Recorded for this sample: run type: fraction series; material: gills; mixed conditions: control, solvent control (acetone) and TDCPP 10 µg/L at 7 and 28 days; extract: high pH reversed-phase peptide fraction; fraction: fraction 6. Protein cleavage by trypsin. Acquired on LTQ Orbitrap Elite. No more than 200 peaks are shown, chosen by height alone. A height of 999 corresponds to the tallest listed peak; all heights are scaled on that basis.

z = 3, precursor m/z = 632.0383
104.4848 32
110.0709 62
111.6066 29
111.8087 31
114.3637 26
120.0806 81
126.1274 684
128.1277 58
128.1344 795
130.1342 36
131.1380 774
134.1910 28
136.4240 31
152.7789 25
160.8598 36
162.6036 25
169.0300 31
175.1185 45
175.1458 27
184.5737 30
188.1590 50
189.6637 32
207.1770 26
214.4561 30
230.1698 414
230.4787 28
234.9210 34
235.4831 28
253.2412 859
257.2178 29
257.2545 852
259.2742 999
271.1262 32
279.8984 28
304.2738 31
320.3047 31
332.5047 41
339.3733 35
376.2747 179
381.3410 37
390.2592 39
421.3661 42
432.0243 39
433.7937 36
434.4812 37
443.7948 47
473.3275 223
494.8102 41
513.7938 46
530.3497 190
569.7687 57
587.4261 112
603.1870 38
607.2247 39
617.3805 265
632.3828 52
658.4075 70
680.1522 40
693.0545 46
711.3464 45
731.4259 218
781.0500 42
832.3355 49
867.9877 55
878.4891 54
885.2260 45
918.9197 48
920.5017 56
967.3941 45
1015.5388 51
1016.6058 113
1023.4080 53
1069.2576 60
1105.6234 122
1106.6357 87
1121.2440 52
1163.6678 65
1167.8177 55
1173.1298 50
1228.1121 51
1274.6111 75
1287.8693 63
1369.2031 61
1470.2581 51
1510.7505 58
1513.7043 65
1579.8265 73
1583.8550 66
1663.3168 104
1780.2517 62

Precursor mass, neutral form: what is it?
Take the m/z, subtract 1.00728, multiply what remains by 3, and you get 1893.093 Da.

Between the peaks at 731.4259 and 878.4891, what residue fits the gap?
They sit 147.0632 apart, and that matches phenylalanine (F) (residue mass 147.0684).

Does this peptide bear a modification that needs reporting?
Yes, a TMT 6/10/11-plex tag on the N-terminus, a TMT 6/10/11-plex tag on K1 and a TMT 6/10/11-plex tag on K11.

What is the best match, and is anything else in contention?
(tmt)-K(tmt)TQAEFNSGPK(tmt) (very strong, 99%)

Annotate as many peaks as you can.
128.13 -> reporter ion, 131.14 -> reporter ion, 126.13 -> reporter ion, 230.17 -> intact tag, 617.38 -> y4, 473.33 -> y2, 731.43 -> y5, 530.35 -> y3, 376.27 -> y1, 1016.61 -> b5, 587.43 -> b1, 120.08 -> imm(F), 1163.67 -> b6, 128.13 -> reporter ion, 878.49 -> y6, 130.13 -> reporter ion

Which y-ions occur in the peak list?
y1, y2, y3, y4, y5 and y6.

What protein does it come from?
Adaptin ear-binding coat-associated protein 1/2 (MGAL_10B057998, A0A8B6GGL2), residues 136 to 146.

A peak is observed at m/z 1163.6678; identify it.
The peak at m/z 1163.6678 comes from b6, that is, the first 6 residues (KTQAEF), charge 1+.